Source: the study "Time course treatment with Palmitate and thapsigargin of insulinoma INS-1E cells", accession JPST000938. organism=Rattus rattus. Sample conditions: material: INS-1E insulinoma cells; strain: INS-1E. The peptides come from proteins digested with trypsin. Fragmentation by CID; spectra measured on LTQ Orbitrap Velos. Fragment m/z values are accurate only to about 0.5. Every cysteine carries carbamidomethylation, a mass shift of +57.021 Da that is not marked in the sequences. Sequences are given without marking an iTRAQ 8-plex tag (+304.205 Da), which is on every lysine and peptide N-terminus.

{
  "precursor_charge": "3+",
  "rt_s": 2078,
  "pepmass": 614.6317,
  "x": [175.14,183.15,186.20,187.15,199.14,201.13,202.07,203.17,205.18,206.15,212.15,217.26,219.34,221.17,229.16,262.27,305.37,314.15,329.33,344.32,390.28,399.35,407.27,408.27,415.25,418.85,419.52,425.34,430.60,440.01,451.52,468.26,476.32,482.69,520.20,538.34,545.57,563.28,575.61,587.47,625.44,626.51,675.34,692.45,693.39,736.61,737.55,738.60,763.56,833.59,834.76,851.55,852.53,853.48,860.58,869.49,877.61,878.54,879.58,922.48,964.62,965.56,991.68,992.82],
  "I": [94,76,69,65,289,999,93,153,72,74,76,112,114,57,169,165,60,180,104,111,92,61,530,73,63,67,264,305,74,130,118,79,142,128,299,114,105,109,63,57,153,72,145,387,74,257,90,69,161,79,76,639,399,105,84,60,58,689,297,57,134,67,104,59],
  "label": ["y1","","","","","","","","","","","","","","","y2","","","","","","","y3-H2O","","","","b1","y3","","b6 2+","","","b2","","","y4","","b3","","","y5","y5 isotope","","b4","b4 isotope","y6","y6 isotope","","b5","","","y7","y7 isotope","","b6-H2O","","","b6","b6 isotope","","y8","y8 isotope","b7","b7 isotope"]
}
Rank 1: NGSEADIDE[Dehydrated]SLYSR
Probability correct: 0.55
Alternatives: NGSEADID[Dehydrated]ESLYSR - 0.30; NGSEADIDES[Dehydrated]LYSR - 0.05
The site of the modification is ambiguous.
From protein: Ubiquitin-like modifier-activating enzyme 1 (Uba1, Q5U300) | Location: 44-57